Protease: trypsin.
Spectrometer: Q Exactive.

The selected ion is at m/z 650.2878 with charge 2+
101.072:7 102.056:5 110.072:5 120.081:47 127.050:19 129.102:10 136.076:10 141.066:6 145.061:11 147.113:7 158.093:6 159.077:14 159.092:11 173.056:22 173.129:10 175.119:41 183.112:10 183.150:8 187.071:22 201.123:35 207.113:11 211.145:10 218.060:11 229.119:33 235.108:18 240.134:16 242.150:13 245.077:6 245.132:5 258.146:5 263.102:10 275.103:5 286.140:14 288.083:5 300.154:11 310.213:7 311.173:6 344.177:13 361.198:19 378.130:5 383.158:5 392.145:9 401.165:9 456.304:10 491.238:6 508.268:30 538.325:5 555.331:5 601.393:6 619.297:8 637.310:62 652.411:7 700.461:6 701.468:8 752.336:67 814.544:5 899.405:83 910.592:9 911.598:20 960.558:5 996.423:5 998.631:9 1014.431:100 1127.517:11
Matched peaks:
102.056 → Imm-E
120.081 → Imm-F
145.061 → a2
158.093 → y1-NH3
159.092 → Imm-W
173.056 → b2
175.119 → y1
201.123 → int(DL-CO)
229.119 → int(DL)
235.108 → int(DF-CO)
245.077 → int(DE)
258.146 → a3
263.102 → int(DF)
286.140 → b3
361.198 → y2
378.130 → int(DFD)
383.158 → b4-H2O
392.145 → int(FDE)
401.165 → b4
491.238 → y3-NH3
508.268 → y3
619.297 → y4-H2O
637.310 → y4
752.336 → y5
899.405 → y6
996.423 → y7-H2O
1014.431 → y7
1127.517 → y8
Peptide matches:
#1 GDLDFDEFWR | very strong
Modified residues: none
Elemental formula: C60H78N14O19
Error: +3.3 ppm
Backbone bonds with an ion: 8 of 9
Precursor neutral mass: 1298.561 Da
Residues whose order the peaks leave open: G1-D2
Further peaks fit a co-eluting peptide: GELSPLVVELIK [z=2] - y1 147.113, b2 187.071, b3 300.154, y5 601.393, y6 700.461, y8 910.592